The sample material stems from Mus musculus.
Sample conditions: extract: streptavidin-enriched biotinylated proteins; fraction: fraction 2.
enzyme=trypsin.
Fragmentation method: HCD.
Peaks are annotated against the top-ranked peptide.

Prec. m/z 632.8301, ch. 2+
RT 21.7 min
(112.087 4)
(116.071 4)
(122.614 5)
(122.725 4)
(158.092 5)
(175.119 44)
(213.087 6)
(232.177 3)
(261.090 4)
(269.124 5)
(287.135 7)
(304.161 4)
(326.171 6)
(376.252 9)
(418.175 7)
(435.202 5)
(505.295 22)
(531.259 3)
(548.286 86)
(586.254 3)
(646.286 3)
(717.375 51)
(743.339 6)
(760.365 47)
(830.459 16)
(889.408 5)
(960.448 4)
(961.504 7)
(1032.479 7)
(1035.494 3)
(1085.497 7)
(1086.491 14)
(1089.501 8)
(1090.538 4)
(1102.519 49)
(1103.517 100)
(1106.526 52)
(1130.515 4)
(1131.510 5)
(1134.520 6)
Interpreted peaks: [(112.087, "imm R-NH3"), (158.092, "y1-NH3"), (175.119, "y1"), (213.087, "internal-PD"), (261.090, "internal-ME"), (287.135, "y2-NH3"), (304.161, "y2"), (326.171, "internal-PDI"), (376.252, "b1"), (418.175, "y3-NH3"), (435.202, "y3"), (505.295, "b2"), (531.259, "y4-NH3"), (548.286, "y4"), (586.254, "internal-PDIME"), (646.286, "y5-NH3"), (717.375, "b4"), (743.339, "y6-NH3"), (760.365, "y6"), (830.459, "b5"), (889.408, "y7"), (961.504, "b6"), (1090.538, "b7")]
Call: (+304.21)-AEPDIMER
Confidence in the match: 0.99
Mods: a TMTpro tag on the N-terminus; Molecular formula: C47[13C]7H90N12[15N]2O18S; Calculated mass: 1263.6454 Da; Intensity explained: 56%; Protein match: Peroxisomal sarcosine oxidase (Pipox, Q9D826); Measured neutral mass: 1263.646 Da; Order not fixed by the main ion series: P3-D4